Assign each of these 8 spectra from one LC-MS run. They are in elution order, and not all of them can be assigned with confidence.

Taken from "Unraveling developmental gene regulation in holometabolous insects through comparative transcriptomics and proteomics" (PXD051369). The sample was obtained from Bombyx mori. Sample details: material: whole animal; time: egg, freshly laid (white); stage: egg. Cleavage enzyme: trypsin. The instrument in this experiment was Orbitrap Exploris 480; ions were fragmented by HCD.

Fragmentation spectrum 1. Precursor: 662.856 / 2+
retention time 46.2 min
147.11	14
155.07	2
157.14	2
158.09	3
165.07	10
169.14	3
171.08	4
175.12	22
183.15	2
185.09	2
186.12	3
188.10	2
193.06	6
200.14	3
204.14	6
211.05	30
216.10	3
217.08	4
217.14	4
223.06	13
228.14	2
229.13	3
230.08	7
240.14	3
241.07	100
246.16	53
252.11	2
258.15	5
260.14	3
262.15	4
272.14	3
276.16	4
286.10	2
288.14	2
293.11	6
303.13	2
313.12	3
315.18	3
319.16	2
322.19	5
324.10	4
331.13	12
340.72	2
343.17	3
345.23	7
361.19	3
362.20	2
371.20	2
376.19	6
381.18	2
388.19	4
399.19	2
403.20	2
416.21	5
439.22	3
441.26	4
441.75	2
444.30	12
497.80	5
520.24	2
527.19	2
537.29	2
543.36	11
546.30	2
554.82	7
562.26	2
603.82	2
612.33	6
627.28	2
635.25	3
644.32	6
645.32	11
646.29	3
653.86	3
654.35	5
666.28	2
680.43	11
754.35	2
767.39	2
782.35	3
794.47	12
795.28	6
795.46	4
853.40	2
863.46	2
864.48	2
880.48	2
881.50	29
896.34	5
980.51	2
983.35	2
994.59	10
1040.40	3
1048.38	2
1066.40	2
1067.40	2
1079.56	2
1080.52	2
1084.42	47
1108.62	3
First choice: TN[Deamidated]NLSNHVVVAR
Confidence: 0.98
Fragment matches: 158.09 = y(1)-NH3 | 175.12 = y(1) | 217.08 = b(2) | 229.13 = y(2)-NH3 | 246.16 = y(2) | 303.13 = a(3) | 313.12 = b(3)-H2O | 331.13 = b(3) | 340.72 = y(6)^2 | 345.23 = y(3) | 441.26 = y(8)^2 | 444.30 = y(4) | 497.80 = y(9)^2 | 543.36 = y(5) | 554.82 = y(10)^2 | 603.82 = y(11)-NH3^2 | 612.33 = y(11)^2 | 627.28 = b(6)-H2O | 653.86 = parent-H2O^2 | 680.43 = y(6) | 782.35 = b(7) | 794.47 = y(7) | 864.48 = y(8)-NH3 | 881.50 = y(8) | 994.59 = y(9) | 1079.56 = b(10) | 1108.62 = y(10)

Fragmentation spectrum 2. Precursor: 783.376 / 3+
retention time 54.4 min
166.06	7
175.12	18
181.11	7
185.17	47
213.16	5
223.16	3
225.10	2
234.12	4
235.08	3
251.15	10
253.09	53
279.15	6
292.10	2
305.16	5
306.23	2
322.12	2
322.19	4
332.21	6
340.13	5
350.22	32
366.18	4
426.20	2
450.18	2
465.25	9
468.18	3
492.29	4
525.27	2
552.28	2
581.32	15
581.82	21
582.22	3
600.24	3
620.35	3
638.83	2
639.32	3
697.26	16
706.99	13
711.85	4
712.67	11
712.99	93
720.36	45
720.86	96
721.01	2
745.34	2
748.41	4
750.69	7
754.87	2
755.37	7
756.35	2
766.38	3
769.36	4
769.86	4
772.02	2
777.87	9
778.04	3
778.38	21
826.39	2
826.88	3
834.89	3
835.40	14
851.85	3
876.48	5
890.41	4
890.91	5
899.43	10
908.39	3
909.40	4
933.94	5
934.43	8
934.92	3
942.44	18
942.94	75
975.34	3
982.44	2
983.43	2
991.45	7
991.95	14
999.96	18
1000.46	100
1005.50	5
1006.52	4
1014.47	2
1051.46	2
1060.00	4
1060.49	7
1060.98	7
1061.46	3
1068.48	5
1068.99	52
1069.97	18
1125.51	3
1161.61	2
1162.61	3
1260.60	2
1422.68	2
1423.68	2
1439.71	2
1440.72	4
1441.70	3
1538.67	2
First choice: VIHDSQNN[Deamidated]YDREQQQGLFR
Confidence: 0.99
Fragment matches: 175.12 = y(1) | 185.17 = a(2) | 213.16 = b(2) | 305.16 = y(2)-NH3 | 322.12 = internal HDS-H2O | 322.19 = y(2) | 332.21 = b(3)-H2O | 340.13 = internal HDS | 350.22 = b(3) | 366.18 = internal IHD | 465.25 = b(4) | 468.18 = internal HDSQ | 492.29 = y(4) | 552.28 = b(5) | 581.32 = y(9)^2 | 581.82 = y(9)^2 M+1 | 620.35 = y(5) | 638.83 = y(10)^2 | 639.32 = y(10)^2 M+1 | 711.85 = y(11)-NH3^2 | 720.36 = y(11)^2 | 748.41 = y(6) | 769.36 = y(12)-NH3^2 | 769.86 = y(12)-NH3^2 M+1 | 777.87 = y(12)^2 | 826.39 = y(13)-NH3^2 | 834.89 = y(13)^2 | 876.48 = y(7) | 890.41 = y(14)-NH3^2 | 890.91 = y(14)-NH3^2 M+1 | 909.40 = b(8) | 933.94 = y(15)-NH3^2 | 934.43 = y(15)-NH3^2 M+1 | 942.44 = y(15)^2 | 991.45 = y(16)-NH3^2 | 991.95 = y(16)-NH3^2 M+1 | 999.96 = y(16)^2 | 1005.50 = y(8) | 1068.48 = y(17)^2 | 1161.61 = y(9) | 1422.68 = y(11)-NH3 | 1423.68 = y(11)-NH3 M+1 | 1439.71 = y(11)

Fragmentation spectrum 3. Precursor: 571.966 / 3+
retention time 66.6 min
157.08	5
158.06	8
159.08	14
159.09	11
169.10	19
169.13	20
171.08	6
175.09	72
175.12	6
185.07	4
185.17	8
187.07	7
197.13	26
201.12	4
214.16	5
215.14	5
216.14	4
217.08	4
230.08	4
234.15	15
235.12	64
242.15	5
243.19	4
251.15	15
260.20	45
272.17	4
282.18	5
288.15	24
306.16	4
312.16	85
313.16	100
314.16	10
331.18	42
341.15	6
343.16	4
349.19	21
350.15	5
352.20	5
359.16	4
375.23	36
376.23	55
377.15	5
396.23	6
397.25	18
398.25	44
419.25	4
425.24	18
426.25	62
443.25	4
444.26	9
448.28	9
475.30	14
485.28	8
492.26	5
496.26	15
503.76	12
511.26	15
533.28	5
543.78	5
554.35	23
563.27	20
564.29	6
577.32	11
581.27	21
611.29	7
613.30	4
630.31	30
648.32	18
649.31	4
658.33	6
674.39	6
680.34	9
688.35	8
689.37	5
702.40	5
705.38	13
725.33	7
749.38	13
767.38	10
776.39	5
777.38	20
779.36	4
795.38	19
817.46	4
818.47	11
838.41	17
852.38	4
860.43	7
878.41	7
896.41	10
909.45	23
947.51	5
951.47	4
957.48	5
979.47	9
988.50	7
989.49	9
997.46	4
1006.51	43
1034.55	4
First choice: LHTNN[Deamidated]VSELQETISK
Confidence: 0.60
Also possible: LHTN[Deamidated]NVSELQETISK (prob. 0.30)
Fragment matches for the first candidate: 216.14 = y(2)-H2O | 234.15 = y(2) | 251.15 = b(2) | 352.20 = b(3) | 448.28 = y(4) | 577.32 = y(5) | 581.27 = b(5) | 680.34 = b(6) | 688.35 = y(6)-NH3 | 705.38 = y(6) | 818.47 = y(7) | 878.41 = b(8)-H2O | 896.41 = b(8) | 947.51 = y(8) | 1034.55 = y(9)

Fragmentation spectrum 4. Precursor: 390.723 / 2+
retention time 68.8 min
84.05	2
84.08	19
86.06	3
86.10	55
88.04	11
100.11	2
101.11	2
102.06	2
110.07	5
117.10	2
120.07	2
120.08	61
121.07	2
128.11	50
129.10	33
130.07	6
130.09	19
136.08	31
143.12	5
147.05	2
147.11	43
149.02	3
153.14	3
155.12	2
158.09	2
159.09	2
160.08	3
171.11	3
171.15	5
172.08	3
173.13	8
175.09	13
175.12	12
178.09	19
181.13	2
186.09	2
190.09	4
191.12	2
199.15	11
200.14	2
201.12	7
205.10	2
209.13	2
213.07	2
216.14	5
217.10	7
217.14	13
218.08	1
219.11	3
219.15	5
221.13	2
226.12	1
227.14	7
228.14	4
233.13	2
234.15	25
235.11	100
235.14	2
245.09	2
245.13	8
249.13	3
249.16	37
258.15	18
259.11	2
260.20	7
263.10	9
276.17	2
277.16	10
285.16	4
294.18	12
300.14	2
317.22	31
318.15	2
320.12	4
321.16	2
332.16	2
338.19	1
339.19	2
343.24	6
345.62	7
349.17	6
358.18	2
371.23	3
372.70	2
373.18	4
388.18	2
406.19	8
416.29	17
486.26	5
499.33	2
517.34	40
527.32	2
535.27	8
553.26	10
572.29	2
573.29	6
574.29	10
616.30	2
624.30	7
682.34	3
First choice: DFTVGLK selected as M+1
Confidence: 0.98
Fragment matches: 84.08 = imm. K-NH3 | 86.10 = imm. L/I | 88.04 = a(1) | 101.11 = imm. K | 120.08 = imm. F | 129.10 = y(1)-H2O | 130.09 = y(1)-NH3 | 143.12 = internal GL-CO | 147.11 = y(1) | 171.11 = internal GL | 173.13 = internal TV-CO | 201.12 = internal TV | 221.13 = internal FT-CO | 235.11 = a(2) | 245.09 = b(2)-H2O | 249.13 = internal FT | 258.15 = internal TVG | 260.20 = y(2) | 263.10 = b(2) | 317.22 = y(3) | 371.23 = internal TVGL | 416.29 = y(4) | 499.33 = y(5)-H2O | 517.34 = y(5)

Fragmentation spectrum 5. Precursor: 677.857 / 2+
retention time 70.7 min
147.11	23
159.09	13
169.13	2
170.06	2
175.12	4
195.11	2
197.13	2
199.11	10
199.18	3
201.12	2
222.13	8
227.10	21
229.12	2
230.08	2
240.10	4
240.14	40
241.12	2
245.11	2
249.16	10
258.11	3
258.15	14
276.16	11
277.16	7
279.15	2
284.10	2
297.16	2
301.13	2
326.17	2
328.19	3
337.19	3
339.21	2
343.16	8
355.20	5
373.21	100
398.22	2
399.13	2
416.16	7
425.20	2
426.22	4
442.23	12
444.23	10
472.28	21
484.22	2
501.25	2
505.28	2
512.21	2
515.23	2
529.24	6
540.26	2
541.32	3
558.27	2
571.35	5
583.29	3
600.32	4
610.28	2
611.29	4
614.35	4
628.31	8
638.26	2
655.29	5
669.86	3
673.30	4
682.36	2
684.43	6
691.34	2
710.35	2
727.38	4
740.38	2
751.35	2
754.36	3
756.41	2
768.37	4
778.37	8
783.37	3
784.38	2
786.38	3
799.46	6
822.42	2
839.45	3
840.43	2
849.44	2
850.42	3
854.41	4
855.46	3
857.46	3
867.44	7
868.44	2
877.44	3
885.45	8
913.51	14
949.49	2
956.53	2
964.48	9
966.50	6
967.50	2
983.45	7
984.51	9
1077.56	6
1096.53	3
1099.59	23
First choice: YLLSVSADQTTR selected as M+1
Confidence: 0.80
Fragment matches: 175.12 = y(1) | 249.16 = a(2) | 277.16 = b(2) | 505.28 = y(4) | 691.34 = y(6) | 778.37 = y(7) | 849.44 = b(8) | 877.44 = y(8) | 964.48 = y(9) | 1077.56 = y(10)

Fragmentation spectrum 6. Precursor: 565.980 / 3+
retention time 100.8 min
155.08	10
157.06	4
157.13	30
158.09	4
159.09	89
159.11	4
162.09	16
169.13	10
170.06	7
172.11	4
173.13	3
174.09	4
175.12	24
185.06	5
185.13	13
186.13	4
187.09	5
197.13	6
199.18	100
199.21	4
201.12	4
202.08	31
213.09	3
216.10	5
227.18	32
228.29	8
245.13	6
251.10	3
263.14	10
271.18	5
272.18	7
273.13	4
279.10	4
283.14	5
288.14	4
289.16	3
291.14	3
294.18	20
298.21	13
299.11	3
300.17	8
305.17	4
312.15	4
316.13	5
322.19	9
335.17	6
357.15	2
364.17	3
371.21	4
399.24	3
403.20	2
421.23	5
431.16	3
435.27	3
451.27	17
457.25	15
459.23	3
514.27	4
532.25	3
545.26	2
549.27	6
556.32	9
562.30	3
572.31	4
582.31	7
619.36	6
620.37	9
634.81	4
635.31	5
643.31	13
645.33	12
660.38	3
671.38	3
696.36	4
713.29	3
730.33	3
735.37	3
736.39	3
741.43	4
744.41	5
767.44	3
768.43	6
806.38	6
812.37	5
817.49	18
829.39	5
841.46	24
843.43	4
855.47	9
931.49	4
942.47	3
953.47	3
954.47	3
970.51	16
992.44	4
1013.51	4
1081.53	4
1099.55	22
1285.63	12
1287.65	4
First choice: LIALWENNK[Carboxymethyl]VYFK
Confidence: 0.70
Fragment matches: 157.13 = internal IA-CO | 159.09 = imm. W | 185.13 = internal IA | 199.18 = a(2) | 227.18 = b(2) | 263.14 = internal VY | 272.18 = internal LW-CO | 288.14 = internal WE-CO | 294.18 = y(2) | 298.21 = b(3) | 300.17 = internal LW | 316.13 = internal WE | 371.21 = internal ALW | 457.25 = y(3) | 514.27 = internal NNK[Carboxymethyl]V | 556.32 = y(4) | 634.81 = y(9)-NH3^2 | 635.31 = y(9)-NH3^2 M+1 | 970.51 = y(7) | 1081.53 = y(8)-H2O | 1099.55 = y(8) | 1285.63 = y(9)

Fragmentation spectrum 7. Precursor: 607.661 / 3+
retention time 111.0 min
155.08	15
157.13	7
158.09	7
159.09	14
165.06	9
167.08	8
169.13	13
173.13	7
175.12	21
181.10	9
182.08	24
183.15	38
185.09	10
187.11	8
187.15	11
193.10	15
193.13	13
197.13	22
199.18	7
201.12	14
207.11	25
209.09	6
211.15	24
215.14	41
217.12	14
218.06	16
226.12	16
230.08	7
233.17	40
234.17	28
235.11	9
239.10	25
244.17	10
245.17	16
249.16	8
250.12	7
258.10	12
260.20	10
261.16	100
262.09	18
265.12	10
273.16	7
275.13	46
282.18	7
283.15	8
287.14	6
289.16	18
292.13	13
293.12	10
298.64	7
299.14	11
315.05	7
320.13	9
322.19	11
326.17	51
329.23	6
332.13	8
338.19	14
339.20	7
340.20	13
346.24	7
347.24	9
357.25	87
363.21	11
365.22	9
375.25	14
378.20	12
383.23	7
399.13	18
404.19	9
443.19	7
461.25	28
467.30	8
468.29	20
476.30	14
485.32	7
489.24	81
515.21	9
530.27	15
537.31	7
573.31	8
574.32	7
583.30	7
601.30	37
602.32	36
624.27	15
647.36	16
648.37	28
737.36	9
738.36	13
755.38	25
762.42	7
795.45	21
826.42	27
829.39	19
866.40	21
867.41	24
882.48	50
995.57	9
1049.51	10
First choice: PIATM[Oxidation]APGALSFYQPLK
Confidence: 0.99
Fragment matches: 183.15 = a(2) | 193.13 = b(2)-H2O | 211.15 = b(2) | 226.12 = internal APG | 260.20 = y(2) | 282.18 = b(3) | 320.13 = internal ATM[Oxidation] | 357.25 = y(3) | 365.22 = b(4)-H2O | 383.23 = b(4) | 467.30 = y(4)-H2O | 468.29 = y(4)-NH3 | 485.32 = y(4) | 530.27 = b(5) | 537.31 = b(6)-CH4SO | 573.31 = a(6) | 583.30 = b(6)-H2O | 601.30 = b(6) | 602.32 = y(11)-NH3^2 | 648.37 = y(5) | 737.36 = b(8)-H2O | 755.38 = b(8) | 762.42 = b(9)-CH4SO | 795.45 = y(6) | 826.42 = b(9) | 882.48 = y(7) | 995.57 = y(8)

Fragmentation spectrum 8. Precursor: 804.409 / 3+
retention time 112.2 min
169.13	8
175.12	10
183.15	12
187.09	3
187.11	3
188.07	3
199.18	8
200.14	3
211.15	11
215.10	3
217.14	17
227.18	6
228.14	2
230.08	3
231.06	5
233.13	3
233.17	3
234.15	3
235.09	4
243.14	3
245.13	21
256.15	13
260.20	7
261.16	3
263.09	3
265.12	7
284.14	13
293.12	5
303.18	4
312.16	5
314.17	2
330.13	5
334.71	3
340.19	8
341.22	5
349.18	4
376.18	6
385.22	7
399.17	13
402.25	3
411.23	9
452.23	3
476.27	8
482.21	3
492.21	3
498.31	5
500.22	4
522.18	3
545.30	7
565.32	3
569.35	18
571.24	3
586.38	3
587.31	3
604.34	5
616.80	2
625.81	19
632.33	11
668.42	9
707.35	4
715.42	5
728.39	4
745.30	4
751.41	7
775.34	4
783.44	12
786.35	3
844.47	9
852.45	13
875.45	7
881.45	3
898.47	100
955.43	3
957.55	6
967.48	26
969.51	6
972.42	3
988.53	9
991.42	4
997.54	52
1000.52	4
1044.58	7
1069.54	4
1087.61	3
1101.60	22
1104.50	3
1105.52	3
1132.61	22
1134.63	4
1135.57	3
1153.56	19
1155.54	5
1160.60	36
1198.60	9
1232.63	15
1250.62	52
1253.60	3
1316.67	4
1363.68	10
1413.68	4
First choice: RLDIAVDDVYPWDTFQSELK selected as M+1
Confidence: 0.99
Fragment matches: 187.11 = internal VD-CO | 215.10 = internal VD | 231.06 = internal DD | 243.14 = internal EL | 256.15 = internal PW-CO | 260.20 = y(2) | 284.14 = internal PW | 330.13 = internal VDD | 334.71 = b(6)^2 | 385.22 = b(3) | 399.17 = internal PWD | 476.27 = y(4) | 492.21 = internal DTFQ | 498.31 = b(4) | 500.22 = internal PWDT | 569.35 = b(5) | 587.31 = y(5)-NH3 | 604.34 = y(5) | 616.80 = y(10)-H2O^2 | 625.81 = y(10)^2 | 668.42 = b(6) | 707.35 = y(11)^2 | 751.41 = y(6) | 775.34 = internal PWDTFQ | 783.44 = b(7) | 852.45 = y(7) | 881.45 = b(8)-NH3 | 898.47 = b(8) | 967.48 = y(8) | 997.54 = b(9) | 1132.61 = a(10) | 1153.56 = y(9) | 1160.60 = b(10) | 1250.62 = y(10) | 1413.68 = y(11)